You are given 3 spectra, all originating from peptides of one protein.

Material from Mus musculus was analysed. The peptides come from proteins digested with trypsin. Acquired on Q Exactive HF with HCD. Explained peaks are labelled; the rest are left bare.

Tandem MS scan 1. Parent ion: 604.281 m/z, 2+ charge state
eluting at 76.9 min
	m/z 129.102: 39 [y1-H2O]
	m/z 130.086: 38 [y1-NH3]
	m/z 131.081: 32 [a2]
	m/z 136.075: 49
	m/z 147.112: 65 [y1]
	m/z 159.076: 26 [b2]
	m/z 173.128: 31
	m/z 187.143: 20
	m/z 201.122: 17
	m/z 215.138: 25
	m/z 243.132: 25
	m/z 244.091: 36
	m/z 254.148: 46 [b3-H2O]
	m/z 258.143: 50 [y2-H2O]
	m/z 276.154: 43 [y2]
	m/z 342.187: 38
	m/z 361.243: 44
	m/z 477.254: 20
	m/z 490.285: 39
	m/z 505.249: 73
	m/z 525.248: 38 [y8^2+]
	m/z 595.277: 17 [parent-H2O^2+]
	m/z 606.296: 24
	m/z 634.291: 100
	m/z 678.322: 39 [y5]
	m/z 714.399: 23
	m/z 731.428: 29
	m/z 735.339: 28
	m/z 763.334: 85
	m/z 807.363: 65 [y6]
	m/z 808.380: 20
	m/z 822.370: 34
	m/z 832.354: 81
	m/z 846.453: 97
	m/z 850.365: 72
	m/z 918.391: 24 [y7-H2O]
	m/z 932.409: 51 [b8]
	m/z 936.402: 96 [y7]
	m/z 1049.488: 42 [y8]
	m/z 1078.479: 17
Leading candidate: GTLEEMRDEK [near certain, 99%]

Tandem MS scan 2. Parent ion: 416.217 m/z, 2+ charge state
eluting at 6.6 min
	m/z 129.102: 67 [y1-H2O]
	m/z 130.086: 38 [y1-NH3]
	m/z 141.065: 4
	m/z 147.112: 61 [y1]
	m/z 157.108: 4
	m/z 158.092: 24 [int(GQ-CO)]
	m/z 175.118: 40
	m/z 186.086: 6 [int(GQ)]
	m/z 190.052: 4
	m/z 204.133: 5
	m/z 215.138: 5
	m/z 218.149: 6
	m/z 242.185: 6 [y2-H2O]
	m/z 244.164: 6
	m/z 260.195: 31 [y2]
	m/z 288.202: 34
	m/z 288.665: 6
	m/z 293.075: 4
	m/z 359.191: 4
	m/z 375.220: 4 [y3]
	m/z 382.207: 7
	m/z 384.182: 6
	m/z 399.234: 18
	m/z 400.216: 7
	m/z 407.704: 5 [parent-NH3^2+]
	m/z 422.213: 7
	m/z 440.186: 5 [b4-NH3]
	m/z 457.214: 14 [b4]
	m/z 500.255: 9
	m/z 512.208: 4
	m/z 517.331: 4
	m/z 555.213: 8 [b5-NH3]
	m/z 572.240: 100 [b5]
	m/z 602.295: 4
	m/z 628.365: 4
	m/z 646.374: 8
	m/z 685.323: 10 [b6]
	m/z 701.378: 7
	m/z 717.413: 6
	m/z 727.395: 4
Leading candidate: RGQDDLK [very likely, 90%]

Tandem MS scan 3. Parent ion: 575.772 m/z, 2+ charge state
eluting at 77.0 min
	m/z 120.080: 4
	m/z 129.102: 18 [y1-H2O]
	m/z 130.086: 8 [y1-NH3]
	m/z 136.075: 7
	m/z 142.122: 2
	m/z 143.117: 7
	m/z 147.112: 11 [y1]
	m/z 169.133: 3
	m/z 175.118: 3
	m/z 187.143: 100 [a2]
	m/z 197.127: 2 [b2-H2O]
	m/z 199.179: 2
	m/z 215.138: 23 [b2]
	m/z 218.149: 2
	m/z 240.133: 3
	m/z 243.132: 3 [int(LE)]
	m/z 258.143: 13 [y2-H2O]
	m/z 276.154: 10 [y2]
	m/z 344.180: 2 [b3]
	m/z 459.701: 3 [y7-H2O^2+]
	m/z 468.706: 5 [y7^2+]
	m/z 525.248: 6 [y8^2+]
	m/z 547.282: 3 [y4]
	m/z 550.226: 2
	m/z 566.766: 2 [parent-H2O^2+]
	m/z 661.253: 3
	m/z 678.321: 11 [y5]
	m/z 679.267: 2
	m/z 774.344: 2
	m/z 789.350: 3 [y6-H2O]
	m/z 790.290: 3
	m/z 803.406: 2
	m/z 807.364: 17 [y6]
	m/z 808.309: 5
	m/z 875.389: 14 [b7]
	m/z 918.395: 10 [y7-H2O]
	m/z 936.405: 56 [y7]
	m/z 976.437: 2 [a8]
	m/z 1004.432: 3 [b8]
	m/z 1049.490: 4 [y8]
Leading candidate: TLEEMRDEK [near certain, 99%]

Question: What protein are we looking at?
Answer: Myosin-4 (Myh4, Q5SX39).